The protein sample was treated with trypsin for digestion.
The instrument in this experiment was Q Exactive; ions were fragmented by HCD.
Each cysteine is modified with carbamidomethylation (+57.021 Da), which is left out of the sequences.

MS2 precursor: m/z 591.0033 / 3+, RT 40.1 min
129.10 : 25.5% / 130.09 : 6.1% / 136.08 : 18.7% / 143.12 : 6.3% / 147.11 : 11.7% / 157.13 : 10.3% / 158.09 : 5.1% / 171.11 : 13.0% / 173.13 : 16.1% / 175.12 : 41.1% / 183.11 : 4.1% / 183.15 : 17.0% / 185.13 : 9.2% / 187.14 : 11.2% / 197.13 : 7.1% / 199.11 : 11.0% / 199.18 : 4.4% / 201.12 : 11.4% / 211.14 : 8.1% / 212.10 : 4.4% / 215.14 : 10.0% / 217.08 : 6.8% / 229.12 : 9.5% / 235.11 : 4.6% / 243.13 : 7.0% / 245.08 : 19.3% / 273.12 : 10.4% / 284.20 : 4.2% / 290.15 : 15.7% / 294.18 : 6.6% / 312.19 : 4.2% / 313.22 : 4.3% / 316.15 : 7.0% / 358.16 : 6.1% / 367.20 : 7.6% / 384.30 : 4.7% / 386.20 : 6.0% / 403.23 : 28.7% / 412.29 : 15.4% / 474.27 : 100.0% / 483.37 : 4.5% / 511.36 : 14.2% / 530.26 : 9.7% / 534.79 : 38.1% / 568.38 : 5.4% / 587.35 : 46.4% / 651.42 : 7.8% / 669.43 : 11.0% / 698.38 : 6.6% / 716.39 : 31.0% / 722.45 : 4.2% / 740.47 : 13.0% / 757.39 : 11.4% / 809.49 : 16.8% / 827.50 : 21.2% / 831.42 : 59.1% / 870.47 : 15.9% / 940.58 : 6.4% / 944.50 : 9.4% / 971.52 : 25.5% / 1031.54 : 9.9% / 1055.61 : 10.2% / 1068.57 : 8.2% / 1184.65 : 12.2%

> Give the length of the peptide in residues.
Residue count: 17.

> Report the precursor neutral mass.
(m/z − 1.00728) × 3 = 1769.988 Da.

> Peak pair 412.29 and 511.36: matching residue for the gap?
The gap comes to 99.07. The residue that fits is valine (V), residue mass 99.07.

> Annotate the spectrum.
m/z 175.12: y1
m/z 290.15: y2
m/z 403.23: y3
m/z 474.27: y4
m/z 587.35: y5
m/z 294.18: y5++
m/z 716.39: y6
m/z 831.42: y7
m/z 944.50: y8
m/z 1031.54: y9
m/z 313.22: b3
m/z 412.29: b4
m/z 511.36: b5
m/z 568.38: b6
m/z 669.43: b7
m/z 740.47: b8
m/z 827.50: b9
m/z 940.58: b10
m/z 1055.61: b11
m/z 1184.65: b12
m/z 158.09: y1-NH3
m/z 273.12: y2-NH3
m/z 386.20: y3-NH3
m/z 698.38: y6-H2O
m/z 651.42: b7-H2O
m/z 722.45: b8-H2O
m/z 809.49: b9-H2O
m/z 384.30: a4
m/z 483.37: a5
m/z 143.12: internal AV-CO
m/z 157.13: internal LA-CO
m/z 171.11: internal AV
m/z 173.13: internal SL-CO
m/z 183.11: internal SL-H2O
m/z 185.13: internal LA
m/z 201.12: internal SL
m/z 215.14: internal EI-CO
m/z 217.08: internal DE-CO
m/z 229.12: internal LD
m/z 243.13: internal EI
m/z 245.08: internal DE
m/z 284.20: internal LAV
m/z 316.15: internal SLD
m/z 358.16: internal LDE

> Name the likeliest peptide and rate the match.
KLAVVGTASLDEIALDR
Probability correct: 0.99

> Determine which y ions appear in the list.
y1, y2, y3, y4, y5, y6, y7, y8 and y9.